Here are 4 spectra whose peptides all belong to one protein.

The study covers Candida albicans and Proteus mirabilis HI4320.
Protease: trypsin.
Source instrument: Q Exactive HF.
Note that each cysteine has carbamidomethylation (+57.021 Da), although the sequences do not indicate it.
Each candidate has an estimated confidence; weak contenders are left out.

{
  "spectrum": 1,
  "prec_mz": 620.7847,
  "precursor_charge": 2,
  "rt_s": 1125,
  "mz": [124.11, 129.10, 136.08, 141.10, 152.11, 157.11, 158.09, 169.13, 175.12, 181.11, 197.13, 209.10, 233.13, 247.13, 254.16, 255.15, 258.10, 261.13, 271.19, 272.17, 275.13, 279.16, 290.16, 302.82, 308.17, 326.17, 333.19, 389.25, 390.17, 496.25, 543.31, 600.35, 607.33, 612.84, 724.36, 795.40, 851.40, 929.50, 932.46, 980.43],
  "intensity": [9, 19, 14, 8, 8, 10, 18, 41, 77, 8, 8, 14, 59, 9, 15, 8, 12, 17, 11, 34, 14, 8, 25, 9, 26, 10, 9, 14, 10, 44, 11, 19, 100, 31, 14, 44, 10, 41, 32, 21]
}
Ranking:
1. M(ox)IEEDPTHPR 0.99
Ions assigned: 157.11 y1-H2O, 158.09 y1-NH3, 175.12 y1, 197.13 b2-CH4SO, 233.13 a2, 254.16 y2-H2O, 255.15 y2-NH3, 261.13 b2, 272.17 y2, 326.17 b3-CH4SO, 390.17 b3, 607.33 y5, 851.40 y7, 980.43 y8
Probably co-isolated: AVHHALDTGYR, 2+, precursor 620.32. Ions: 308.17 b3, 496.25 y4, 724.36 y6, 795.40 y7

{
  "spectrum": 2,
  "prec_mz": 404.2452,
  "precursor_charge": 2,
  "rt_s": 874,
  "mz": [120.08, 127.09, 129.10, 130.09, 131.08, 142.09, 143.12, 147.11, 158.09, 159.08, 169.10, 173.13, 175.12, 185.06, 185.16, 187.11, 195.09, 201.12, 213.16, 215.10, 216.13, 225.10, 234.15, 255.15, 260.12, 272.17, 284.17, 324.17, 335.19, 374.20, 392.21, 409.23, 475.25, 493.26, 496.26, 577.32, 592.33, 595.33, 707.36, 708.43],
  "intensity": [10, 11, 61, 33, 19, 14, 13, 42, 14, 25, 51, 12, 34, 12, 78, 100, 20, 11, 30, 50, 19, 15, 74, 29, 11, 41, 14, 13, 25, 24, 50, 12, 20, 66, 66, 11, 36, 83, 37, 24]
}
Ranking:
1. VLVSHPR 0.99
Ions assigned: 158.09 y1-NH3, 175.12 y1, 185.16 a2, 213.16 b2, 255.15 y2-NH3, 272.17 y2, 324.17 int VSH, 409.23 y3, 496.26 y4, 577.32 y5-H2O, 595.33 y5
Probably co-isolated: VDVTGTSK, 2+, precursor 403.72. Ions: 147.11 y1, 215.10 b2, 234.15 y2, 335.19 y3, 392.21 y4, 493.26 y5, 592.33 y6, 707.36 y7

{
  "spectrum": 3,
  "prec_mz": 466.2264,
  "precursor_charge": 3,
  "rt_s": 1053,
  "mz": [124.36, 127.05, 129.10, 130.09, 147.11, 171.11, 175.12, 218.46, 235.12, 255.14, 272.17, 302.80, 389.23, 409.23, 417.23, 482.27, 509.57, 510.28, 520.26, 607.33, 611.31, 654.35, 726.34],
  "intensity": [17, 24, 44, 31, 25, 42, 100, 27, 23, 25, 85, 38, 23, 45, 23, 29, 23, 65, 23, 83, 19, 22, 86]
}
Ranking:
1. RM(ox)IEEDPTHPR 0.99
Ions assigned: 175.12 y1, 235.12 int HP, 255.14 y2-NH3, 272.17 y2, 389.23 a3, 409.23 y3, 417.23 b3, 482.27 b4-CH4SO, 510.28 y4, 607.33 y5, 611.31 b5-CH4SO, 726.34 b6-CH4SO

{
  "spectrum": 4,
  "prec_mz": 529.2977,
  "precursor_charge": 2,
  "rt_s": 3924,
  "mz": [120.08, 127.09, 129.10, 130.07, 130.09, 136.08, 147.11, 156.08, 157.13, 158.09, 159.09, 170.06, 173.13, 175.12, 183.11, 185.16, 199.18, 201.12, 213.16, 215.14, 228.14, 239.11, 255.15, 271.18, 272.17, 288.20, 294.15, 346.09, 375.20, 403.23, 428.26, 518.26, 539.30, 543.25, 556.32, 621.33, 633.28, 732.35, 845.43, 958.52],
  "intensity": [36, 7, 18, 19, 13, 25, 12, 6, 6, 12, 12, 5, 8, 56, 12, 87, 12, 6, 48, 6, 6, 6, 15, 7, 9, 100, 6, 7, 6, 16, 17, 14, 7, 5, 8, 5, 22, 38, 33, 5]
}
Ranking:
1. VLIVDDDLR 0.99
Ions assigned: 158.09 y1-NH3, 175.12 y1, 185.16 a2, 213.16 b2, 271.18 y2-NH3, 288.20 y2, 346.09 int DDD, 403.23 y3, 518.26 y4, 633.28 y5, 732.35 y6, 845.43 y7, 958.52 y8

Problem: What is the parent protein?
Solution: DNA-binding dual transcriptional regulator OmpR (ompR, B4EZJ3, Proteus mirabilis).

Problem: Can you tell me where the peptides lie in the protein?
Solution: VLIVDDDLR (7-15), VLVSHPR (171-177), RMIEEDPTHPR (210-220), MIEEDPTHPR (211-220).

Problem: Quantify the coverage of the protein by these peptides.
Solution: The sequence coverage is 27 of 240 residues, equal to 11%.